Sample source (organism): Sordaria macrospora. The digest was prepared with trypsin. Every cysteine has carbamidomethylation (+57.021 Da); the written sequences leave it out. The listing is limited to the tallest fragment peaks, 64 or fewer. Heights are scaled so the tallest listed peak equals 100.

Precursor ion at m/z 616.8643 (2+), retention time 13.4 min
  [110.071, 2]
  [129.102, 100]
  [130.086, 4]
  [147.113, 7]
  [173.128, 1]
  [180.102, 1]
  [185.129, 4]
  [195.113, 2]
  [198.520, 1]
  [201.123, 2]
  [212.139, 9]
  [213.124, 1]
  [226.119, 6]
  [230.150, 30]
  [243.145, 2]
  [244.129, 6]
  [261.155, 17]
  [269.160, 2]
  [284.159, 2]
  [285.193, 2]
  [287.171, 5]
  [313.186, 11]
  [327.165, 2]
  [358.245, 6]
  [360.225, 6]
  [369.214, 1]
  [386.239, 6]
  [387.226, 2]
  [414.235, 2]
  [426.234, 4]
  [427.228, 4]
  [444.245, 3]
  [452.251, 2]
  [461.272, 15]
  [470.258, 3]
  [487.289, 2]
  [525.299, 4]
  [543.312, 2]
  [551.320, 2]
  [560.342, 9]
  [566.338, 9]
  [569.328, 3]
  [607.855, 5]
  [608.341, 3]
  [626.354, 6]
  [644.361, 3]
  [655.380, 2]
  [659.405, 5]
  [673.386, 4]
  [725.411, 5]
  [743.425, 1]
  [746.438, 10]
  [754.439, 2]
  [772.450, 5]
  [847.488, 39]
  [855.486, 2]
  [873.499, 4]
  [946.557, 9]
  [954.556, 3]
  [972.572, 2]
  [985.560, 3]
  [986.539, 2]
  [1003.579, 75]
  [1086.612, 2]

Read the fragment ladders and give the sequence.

For precursor m/z 616.8643 and charge 2+: neutral mass 1231.714 Da.

y-ion ladder, read starting at the C-terminus, from H2O plus a proton (19.018):
y1 147.113: +128.095 = K
y2 261.155: +114.042 = N
y3 360.225: +99.070 = V
y4 461.272: +101.047 = T
y5 560.342: +99.070 = V
y6 659.405: +99.063 = V
y7 746.438: +87.033 = S
y8 847.488: +101.050 = T
y9 946.557: +99.069 = V
y10 1003.579: +57.022 = G
Subtracting the last y ion from MH+: 229.14 = a gap consistent with K + T

From the N-terminus, the b series, with one proton (1.007) as its origin:
b2 230.150: +229.143 = a gap consistent with K + T
b3 287.171: +57.021 = G
b4 386.239: +99.068 = V
b5 487.289: +101.050 = T
b? 673.386: +186.097 = a gap consistent with W, or S + V
b? 772.450: +99.064 = V
b? 873.499: +101.049 = T
b? 972.572: +99.073 = V
b? 1086.612: +114.040 = N
From the final b ion to the whole peptide (MH+ minus water): 128.10 = K

That gives [229.143]GVTSVVTVNK; these steps do not settle the rest.

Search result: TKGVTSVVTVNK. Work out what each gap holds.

The gap of 229.143 is TK, calculated 229.143.
The whole peptide comes to 1231.714 Da, against 1231.714 measured.

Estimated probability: 99%
Fragment annotation: 129.10 = y1-H2O, 130.09 = y1-NH3, 147.11 = y1, 173.13 = int. VT-CO, 201.12 = int. VT, 212.14 = b2-H2O, 213.12 = b2-NH3, 230.15 = b2, 243.15 = y2-H2O, 244.13 = y2-NH3, 261.16 = y2, 269.16 = b3-H2O, 285.19 = int. KGV, 287.17 = b3, 358.25 = a4, 360.23 = y3, 369.21 = b4-NH3, 386.24 = b4, 387.23 = int. VTSV, 414.24 = int. VTVN, 444.25 = y4-NH3, 461.27 = y4, 470.26 = b5-NH3, 487.29 = b5, 543.31 = y5-NH3, 560.34 = y5, 566.34 = y11^2, 607.86 = precursor-H2O^2, 655.38 = b7-H2O, 659.41 = y6, 673.39 = b7, 746.44 = y7, 754.44 = b8-H2O, 772.45 = b8, 847.49 = y8, 855.49 = b9-H2O, 873.50 = b9, 946.56 = y9, 954.56 = b10-H2O, 972.57 = b10, 985.56 = y10-H2O, 1003.58 = y10, 1086.61 = b11